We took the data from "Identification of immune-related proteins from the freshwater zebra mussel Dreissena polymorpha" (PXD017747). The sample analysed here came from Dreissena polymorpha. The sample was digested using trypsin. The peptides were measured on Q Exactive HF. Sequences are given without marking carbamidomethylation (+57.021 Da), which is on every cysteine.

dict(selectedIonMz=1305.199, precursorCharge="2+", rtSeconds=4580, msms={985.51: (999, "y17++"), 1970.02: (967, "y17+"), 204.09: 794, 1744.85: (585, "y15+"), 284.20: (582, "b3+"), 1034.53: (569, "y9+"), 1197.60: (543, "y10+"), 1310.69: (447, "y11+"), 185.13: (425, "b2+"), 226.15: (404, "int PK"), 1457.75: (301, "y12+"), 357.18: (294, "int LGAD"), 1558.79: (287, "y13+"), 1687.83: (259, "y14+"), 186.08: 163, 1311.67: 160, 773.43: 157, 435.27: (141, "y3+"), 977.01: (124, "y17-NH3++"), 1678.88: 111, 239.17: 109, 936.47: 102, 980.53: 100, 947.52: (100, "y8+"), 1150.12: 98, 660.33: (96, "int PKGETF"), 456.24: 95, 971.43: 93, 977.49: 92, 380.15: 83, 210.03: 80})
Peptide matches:
- AIVLGADPKGETFLYSNGNNIFIR - strong
Modified residues: none
Chemical formula: C119H185N31O35
Explained intensity: 76%
Neutral mass: 2608.383 Da